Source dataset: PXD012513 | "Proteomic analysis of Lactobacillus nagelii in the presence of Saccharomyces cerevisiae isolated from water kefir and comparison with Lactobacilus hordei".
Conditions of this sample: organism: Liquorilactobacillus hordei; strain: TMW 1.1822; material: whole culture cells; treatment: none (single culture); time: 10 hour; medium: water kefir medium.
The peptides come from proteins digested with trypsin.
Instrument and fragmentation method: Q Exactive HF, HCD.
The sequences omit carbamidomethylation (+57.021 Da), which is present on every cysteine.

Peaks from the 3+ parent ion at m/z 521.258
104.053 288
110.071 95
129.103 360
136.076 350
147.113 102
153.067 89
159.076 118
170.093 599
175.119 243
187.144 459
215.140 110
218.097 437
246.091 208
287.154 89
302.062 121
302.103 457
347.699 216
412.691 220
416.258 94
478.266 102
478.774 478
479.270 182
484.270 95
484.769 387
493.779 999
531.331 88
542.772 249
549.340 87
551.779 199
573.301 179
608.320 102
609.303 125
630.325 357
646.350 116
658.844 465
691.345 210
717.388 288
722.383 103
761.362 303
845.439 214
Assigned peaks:
147.113: y1+
531.331: y4+
646.350: y5+
717.388: y6+
845.439: y7+
551.779: y9++
608.320: y10++
658.844: y11++
246.091: b2+
129.103: y1-H2O+
542.772: y9-H2O++
218.097: a2+
104.053: M immonium
Suggested sequence: NMTIEQQADEVRK (high)
Modifications: none; Cleavages seen: 8 of 12; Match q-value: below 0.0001; Protein: Inosine-5'-monophosphate dehydrogenase (guaB, A0A3Q8CZ81); Position in protein: 77-89; Organism: Liquorilactobacillus hordei